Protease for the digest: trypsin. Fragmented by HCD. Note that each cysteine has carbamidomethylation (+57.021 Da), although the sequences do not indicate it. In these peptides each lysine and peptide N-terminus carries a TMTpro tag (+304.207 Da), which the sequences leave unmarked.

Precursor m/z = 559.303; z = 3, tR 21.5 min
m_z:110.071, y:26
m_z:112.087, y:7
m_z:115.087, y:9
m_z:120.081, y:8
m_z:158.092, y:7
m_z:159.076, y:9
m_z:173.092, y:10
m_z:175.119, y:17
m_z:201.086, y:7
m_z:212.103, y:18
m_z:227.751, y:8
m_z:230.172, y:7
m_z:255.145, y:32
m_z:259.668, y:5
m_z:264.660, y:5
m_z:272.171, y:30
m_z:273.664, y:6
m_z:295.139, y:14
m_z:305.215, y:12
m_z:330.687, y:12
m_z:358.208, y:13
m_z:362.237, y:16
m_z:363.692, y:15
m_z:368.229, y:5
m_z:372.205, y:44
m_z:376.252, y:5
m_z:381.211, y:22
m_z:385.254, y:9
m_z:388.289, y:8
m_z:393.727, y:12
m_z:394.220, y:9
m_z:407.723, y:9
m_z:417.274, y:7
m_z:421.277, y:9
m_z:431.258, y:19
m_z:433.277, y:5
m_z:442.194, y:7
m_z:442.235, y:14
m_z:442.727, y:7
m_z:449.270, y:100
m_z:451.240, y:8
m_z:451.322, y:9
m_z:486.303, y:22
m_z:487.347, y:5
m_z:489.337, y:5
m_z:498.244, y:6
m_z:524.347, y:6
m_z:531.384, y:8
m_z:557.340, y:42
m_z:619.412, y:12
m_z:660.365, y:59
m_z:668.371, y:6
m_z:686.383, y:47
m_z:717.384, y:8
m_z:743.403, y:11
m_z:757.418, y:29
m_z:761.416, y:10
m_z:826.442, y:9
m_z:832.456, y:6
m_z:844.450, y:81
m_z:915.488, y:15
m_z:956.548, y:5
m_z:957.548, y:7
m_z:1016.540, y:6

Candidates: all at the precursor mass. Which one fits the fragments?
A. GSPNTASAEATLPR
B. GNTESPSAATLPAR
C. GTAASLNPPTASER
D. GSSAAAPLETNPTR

A, namely GSPNTASAEATLPR.

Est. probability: 99%
Marked peaks: imm. R-17 = 112.087; y1-17 = 158.092; int. AS = 159.076; int. TA = 173.092; y1 = 175.119; int. AE = 201.086; int. PN = 212.103; y2-17 = 255.145; y2 = 272.171; tag ion = 305.215; b1 = 362.237; y3-17 = 368.229; y3 = 385.254; a2 = 421.277; b2-18 = 431.258; b2 = 449.270; y4 = 486.303; y5 = 557.340; b4 = 660.365; y6-18 = 668.371; y6 = 686.383; b5-18 = 743.403; y7 = 757.418; b5 = 761.416; y8-18 = 826.442; b6 = 832.456; y8 = 844.450; y9 = 915.488; y10 = 1016.540